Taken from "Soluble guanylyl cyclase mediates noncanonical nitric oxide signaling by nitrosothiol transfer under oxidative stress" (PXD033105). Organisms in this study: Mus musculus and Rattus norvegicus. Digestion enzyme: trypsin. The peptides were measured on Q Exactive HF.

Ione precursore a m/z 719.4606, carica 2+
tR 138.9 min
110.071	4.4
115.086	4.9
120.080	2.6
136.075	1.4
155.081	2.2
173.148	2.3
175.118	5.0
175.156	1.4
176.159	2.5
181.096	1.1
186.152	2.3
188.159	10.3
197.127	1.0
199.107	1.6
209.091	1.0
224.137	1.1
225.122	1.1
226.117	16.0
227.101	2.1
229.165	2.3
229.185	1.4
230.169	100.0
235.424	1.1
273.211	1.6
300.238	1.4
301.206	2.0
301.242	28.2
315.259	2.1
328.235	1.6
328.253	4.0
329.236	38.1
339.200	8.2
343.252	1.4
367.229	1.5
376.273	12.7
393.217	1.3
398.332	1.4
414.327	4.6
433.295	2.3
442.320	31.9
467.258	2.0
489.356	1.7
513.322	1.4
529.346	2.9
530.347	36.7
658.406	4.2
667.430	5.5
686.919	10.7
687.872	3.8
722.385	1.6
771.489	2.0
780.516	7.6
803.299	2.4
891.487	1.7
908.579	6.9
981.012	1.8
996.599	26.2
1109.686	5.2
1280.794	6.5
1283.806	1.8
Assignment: (+229.16)-VLPQLQPGK(+229.16)
Match probability: 99%
Monoisotopic mass: 1436.9121 Da | Error: -3.8 ppm | Intensity explained: 77% | Bond coverage: 7 of 8 | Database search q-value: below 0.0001 | Protein: Guanylate cyclase soluble subunit beta-1 (Gucy1b1, P20595) | Species: Rattus norvegicus | Residues the ladder does not order: P3-Q4
Fragment assignments: y1 (376.27); y2 (433.30); y3 (530.35); y4 (658.41); y5 (771.49); y7 (996.60); y8 (1109.69); b1 (329.24); b2 (442.32); b4 (667.43); b5 (780.52); b6 (908.58); y3-NH3 (513.32); a1 (301.24); a2 (414.33); int(PG) (155.08); int(PQ) (226.12); int(LPQ) (339.20); int(PQLQ) (467.26); cleaved tag (230.17)